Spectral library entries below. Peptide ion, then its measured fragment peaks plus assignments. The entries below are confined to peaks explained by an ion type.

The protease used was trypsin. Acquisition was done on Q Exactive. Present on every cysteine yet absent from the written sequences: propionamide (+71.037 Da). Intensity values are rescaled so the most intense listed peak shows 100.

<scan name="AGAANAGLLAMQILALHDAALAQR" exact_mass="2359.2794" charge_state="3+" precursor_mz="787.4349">
<Mz>101.071 104.053 129.066 158.092 175.119 185.129 186.088 200.103 242.150 243.109 243.146 257.125 260.107 271.140 284.197 298.212 314.146 331.144 355.234 356.193 368.157 373.191 374.216 385.183 426.272 439.194 441.234 444.228 456.220 486.275 487.299 496.216 558.333 589.837 609.300 629.373 646.378 701.897 710.407 744.401 775.928 811.448 867.989 881.460 953.044 953.542 994.544 1065.582 1178.666 1291.750 1419.809 1550.854 1621.889</Mz>
<int>15 8 35 9 17 8 36 100 18 19 25 21 21 23 19 9 14 25 24 10 72 13 15 19 11 28 16 25 16 9 11 21 13 11 9 45 10 9 9 36 19 27 21 72 16 21 48 67 64 28 19 12 9</int>
<assignment>"a2" "imm M" "b2" "y1-17" "y1" "internal-LA" "internal-AN" "b3" "internal-QI" "internal-NAG" "a4" "internal-AAN" "internal-MQ" "b4" "internal-GLL" "internal-LLA" "internal-GAAN" "internal-AMQ" "internal-QIL" "internal-NAGL" "b5-17" "internal-MQI" "y3" "b5" "internal-QILA" "b6-17" "y8(2+)" "internal-LAMQ" "b6" "internal-MQIL" "y4" "b7-17" "y5" "y11(2+)" "b8-17" "y6" "y12(2+)" "y13-17(2+)" "y13(2+)" "y7" "y14(2+)" "y15(2+)" "y16(2+)" "y8" "y18(2+)" "y18(2+) 13C" "y9" "y10" "y11" "y12" "y13" "y14" "y15"</assignment>
</scan>
Conf.: 99%

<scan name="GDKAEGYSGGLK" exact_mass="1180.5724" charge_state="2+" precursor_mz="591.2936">
<Mz>101.108 129.102 130.086 136.076 145.061 147.113 171.113 173.057 200.139 201.087 244.130 260.197 283.140 301.150 315.167 317.219 344.194 354.177 372.185 374.239 461.272 473.237 496.758 501.231 505.271 582.291 582.793 624.336 681.357 792.387 810.400 863.430 881.437 922.396 1009.530</Mz>
<int>2 100 12 6 2 19 2 4 2 1 5 5 12 3 2 6 3 14 17 11 13 1 2 5 11 3 4 6 29 7 36 3 46 3 2</int>
<assignment>"imm K" "y1-18" "y1-17" "imm Y" "a2" "y1" "internal-GL" "b2" "internal-KA" "internal-AE" "internal-DK" "y2" "b3-18" "b3" "internal-DKA" "y3" "a4" "b4-18" "b4" "y4" "y5" "a5" "y10-17(2+)" "b5" "y10(2+)" "p-18(2+)" "p-18(2+) 13C" "y6" "y7" "y8-18" "y8" "y9-18" "y9" "b10" "y10"</assignment>
</scan>
Conf.: 99%

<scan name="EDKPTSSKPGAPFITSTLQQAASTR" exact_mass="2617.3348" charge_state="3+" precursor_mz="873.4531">
<Mz>101.072 120.081 155.081 175.119 200.103 215.139 217.134 226.119 244.129 245.129 271.139 355.162 358.215 363.200 372.191 373.173 434.237 441.249 501.267 505.273 583.330 633.332 728.382 744.364 760.902 761.392 855.420 864.453 975.526 1062.556 1080.529 1098.545 1123.599 1163.603 1276.684 1520.810 1745.915</Mz>
<int>16 22 15 47 20 12 28 63 23 47 13 33 17 25 11 26 28 11 46 46 12 60 15 15 12 89 24 12 44 71 14 21 51 100 23 27 21</int>
<assignment>"imm Q" "imm F" "internal-PG" "y1" "internal-QA" "internal-IT" "internal-PF-28" "internal-PGA" "internal-DK" "internal-PF" "internal-QAA" "b3-18" "internal-PFI" "y3" "y7-18(2+)" "b3" "y4" "internal-LQQA" "internal-PTSSK" "y5" "internal-PGAPFI" "y6" "b14(2+)" "y7-17" "y14(2+)" "y7" "b8-18" "y17-18(2+)" "y9" "y10" "b11-18" "b11" "y22(2+)" "y11" "y12" "y14" "y17"</assignment>
</scan>
Conf.: 99%

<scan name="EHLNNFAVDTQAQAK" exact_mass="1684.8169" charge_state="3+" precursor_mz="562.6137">
<Mz>101.071 110.072 120.081 129.103 130.086 147.113 201.124 218.150 249.099 267.109 315.167 417.247 528.281 590.265 608.278 646.352 755.346 761.380 860.451</Mz>
<int>14 21 100 65 23 35 9 9 9 9 10 14 12 8 35 14 13 25 15</int>
<assignment>"imm Q" "imm H" "imm F" "y1-18" "y1-17" "y1" "y2-17" "y2" "b2-18" "b2" "y6-17(2+)" "y4" "y5-17" "b5-18" "b5" "y6" "b6" "y7" "y8"</assignment>
</scan>
Conf.: 99%

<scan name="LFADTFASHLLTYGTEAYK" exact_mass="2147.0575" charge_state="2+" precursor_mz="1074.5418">
<Mz>110.072 120.081 129.103 130.087 136.076 147.113 233.165 261.160 270.109 288.119 292.167 310.177 332.198 334.142 359.157 381.215 435.187 447.223 510.256 530.263 548.277 611.305 668.327 831.388 851.429 932.438 944.466 962.479 972.451 990.471 1017.993 1018.496 1045.525 1066.030 1103.553 1158.608 1216.638 1295.671 1299.677 1300.681 1317.678 1364.672 1382.694 1453.739 1600.813</Mz>
<int>39 99 56 33 79 71 100 85 16 22 15 84 18 27 15 54 28 20 23 14 22 15 59 47 27 73 28 20 23 41 14 27 73 25 50 55 33 45 26 30 18 16 61 48 23</int>
<assignment>"imm H" "imm F" "y1-18" "y1-17" "imm Y" "y1" "a2" "b2" "internal-ADT-18" "internal-ADT" "y2-18" "y2" "b3" "internal-FAD" "internal-GTEA" "y3" "internal-FADT" "b4" "y4" "b5-18" "b5" "y5" "y6" "y7" "y15(2+)" "y8" "y17(2+)" "a9" "b9-18" "b9" "y18(2+)" "y18(2+) 13C" "y9" "p-17(2+)" "b10" "y10" "b11" "y11" "b12-18" "b12-18 13C" "b12" "y12-18" "y12" "y13" "y14"</assignment>
</scan>
Conf.: 99%

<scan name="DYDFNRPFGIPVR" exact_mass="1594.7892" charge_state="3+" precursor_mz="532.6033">
<Mz>112.088 120.081 136.076 143.118 158.093 169.134 171.113 175.119 197.129 245.131 251.103 279.098 354.214 371.241 394.123 418.220 528.310 541.350 601.844 659.357 785.467</Mz>
<int>5 27 41 6 5 6 4 33 5 5 100 8 11 16 4 4 15 6 50 84 22</int>
<assignment>"imm R-17" "imm F" "imm Y" "internal-GI-28" "y1-17" "internal-PV-28" "internal-GI" "y1" "internal-PV" "internal-PF" "a2" "b2" "y3-17" "y3" "b3" "internal-FNR" "y9(2+)" "y5" "y10(2+)" "y11(2+)" "y7"</assignment>
</scan>
Conf.: 99%